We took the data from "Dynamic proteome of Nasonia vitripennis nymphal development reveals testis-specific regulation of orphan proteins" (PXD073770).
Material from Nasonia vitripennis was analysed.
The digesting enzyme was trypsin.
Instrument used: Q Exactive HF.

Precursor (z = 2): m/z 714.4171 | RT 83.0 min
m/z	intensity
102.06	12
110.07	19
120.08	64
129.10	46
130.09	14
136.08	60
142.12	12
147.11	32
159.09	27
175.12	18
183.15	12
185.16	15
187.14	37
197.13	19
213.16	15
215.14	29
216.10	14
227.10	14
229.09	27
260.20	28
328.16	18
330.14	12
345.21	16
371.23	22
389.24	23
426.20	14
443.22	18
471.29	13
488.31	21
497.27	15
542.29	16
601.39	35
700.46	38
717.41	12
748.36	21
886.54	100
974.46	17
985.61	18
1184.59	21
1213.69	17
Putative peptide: LTNNVWVLVELK (99%)
Precursor mass error: +0.9 ppm; Share of listed intensity explained: 69%; Bond coverage: 9 of 11; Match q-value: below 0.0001; Precursor neutral mass: 1426.820 Da; Order taken from the database: L1-T2
Matched peaks: immonium E (102.06), y1-H2O+ (129.10), y1-NH3+ (130.09), y1+ (147.11), immonium W (159.09), VL-CO internal (185.16), a2+ (187.14), b2-H2O+ (197.13), VL internal (213.16), b2+ (215.14), TN internal (216.10), NN internal (229.09), y2+ (260.20), NNV internal (328.16), TNN internal (330.14), y3-H2O+ (371.23), y3+ (389.24), b4-NH3+ (426.20), b4+ (443.22), y4-NH3+ (471.29), y4+ (488.31), b5+ (542.29), y5+ (601.39), y6+ (700.46), y7+ (886.54), y8+ (985.61), y10+ (1213.69)